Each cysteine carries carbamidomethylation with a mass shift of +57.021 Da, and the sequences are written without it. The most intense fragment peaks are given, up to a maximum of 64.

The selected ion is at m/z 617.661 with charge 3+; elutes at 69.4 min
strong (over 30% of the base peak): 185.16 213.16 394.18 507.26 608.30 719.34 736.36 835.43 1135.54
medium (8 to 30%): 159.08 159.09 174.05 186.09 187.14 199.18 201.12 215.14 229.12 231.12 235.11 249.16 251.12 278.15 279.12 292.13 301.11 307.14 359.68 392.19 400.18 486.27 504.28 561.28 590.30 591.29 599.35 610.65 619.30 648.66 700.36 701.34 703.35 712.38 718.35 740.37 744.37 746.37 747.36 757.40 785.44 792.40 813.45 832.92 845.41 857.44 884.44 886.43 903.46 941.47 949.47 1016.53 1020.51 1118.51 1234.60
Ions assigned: 307.14 y2 +CK | 394.18 y3 +S | 507.26 y4 +L | 608.30 y5 +T | 736.36 y6 +Q | 835.43 y7 +V | 949.47 y8 +N | 1020.51 y9 +A | 1135.54 y10 +D | 1234.60 y11 +V | 213.16 b2 +LV | 504.28 b4 +W(kyn)T | 1016.53 b9 | 590.30 y5-H2O | 591.29 y5-NH3 | 718.35 y6-H2O | 719.34 y6-NH3 | 359.68 y6-H2O²⁺ | 1118.51 y10-NH3 | 486.27 b4-H2O | 599.35 b5-H2O | 813.45 b7-H2O | 185.16 a2 | 186.09 int(AN) | 187.14 int(TL-CO) | 201.12 int(LS) | 215.14 int(TL) | 292.13 int(W(kyn)T) | 301.11 int(DAN) | 400.18 int(VDAN) | 159.09 imm(W)
Interpretation: LVW(kyn)TLVDANVQTLSCK
How sure: 90%
Lower-ranked matches: none
Formula: C81H135N21O26S | Explained intensity: 67% | Backbone bonds with an ion: 12 of 15 | Protein: Titin (Ttn, A2ASS6) | Position in protein: 24471-24486 | Protein's organism: Mus musculus | Neutral mass: 1849.961 Da

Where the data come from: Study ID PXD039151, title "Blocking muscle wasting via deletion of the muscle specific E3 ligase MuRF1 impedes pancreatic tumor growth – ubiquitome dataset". Species of origin: Mus musculus. Sample conditions: material: tibialis anterior muscle (pooled); extract: diGly (K-ε-GG) ubiquitin remnant peptide enrichment. Proteins were digested with trypsin. The instrument in this experiment was Orbitrap Fusion Lumos; ions were fragmented by HCD.